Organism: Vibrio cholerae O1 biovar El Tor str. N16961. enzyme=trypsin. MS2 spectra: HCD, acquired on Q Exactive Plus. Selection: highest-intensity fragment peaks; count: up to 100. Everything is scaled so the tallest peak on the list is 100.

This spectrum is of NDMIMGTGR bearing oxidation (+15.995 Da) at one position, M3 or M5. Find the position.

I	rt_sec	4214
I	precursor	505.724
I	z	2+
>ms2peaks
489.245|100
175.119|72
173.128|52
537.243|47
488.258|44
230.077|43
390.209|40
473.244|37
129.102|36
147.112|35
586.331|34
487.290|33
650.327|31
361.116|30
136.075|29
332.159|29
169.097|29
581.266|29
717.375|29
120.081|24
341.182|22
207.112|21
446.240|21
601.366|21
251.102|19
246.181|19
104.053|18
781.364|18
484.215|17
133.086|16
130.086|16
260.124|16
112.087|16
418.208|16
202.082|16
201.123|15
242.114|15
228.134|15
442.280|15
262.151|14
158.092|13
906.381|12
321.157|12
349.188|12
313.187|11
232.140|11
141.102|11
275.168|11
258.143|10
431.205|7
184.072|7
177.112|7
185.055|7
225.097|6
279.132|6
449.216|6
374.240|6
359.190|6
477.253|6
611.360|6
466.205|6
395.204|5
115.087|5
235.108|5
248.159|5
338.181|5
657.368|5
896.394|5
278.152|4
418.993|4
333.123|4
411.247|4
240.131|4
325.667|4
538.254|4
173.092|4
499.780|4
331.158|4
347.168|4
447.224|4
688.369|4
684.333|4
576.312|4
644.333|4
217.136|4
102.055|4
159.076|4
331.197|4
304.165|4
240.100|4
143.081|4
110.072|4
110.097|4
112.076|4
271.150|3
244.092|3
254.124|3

The modification must be on M5, not on M3, to fit b3 at 361.116, y5 at 537.243 and y6 at 650.327. M5 bears the modification, and the peptide is NDMIM(+15.99)GTGR.

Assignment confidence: 99%
Peaks accounted for: 104.053 (imm. M), 112.087 (imm. R-NH3), 158.092 (y1-NH3), 175.119 (y1), 202.082 (a2), 230.077 (b2), 232.140 (y2), 325.667 (y6^2), 333.123 (a3), 361.116 (b3), 390.209 (y4), 473.244 (y5-CH4SO), 537.243 (y5), 586.331 (y6-CH4SO), 650.327 (y6), 781.364 (y7), 896.394 (y8)